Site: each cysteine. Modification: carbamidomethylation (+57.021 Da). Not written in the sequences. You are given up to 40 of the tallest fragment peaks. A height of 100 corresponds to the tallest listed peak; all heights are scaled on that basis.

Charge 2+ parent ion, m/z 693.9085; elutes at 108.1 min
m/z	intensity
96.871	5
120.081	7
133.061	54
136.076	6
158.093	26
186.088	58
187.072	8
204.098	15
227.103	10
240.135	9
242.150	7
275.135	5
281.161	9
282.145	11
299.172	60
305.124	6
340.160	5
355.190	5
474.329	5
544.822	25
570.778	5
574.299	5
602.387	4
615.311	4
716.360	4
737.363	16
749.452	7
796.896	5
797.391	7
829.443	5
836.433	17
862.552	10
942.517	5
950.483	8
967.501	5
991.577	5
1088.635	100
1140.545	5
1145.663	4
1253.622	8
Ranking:
- NAIPEIFQTLLK 0.90
Mods: none
Chemical formula: C65H107N15O18
Theoretical neutral mass: 1385.7919 Da
Matched intensity: 59%
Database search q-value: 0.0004
Species: Saccharomyces cerevisiae
Fragment assignments: F immonium = 120.081, a2+ = 158.093, b2+ = 186.088, PE internal = 227.103, b3-H2O+ = 281.161, b3-NH3+ = 282.145, b3+ = 299.172, y4+ = 474.329, y9++ = 544.822, y5+ = 602.387, PEIFQ internal = 615.311, PEIFQT internal = 716.360, y6+ = 749.452, y8+ = 991.577, y9+ = 1088.635

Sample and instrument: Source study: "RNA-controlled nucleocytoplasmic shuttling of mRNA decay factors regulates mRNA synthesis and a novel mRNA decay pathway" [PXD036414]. Material from Saccharomyces cerevisiae was analysed. Enzyme used for proteolysis: trypsin. Instrument and fragmentation method: Q Exactive, HCD.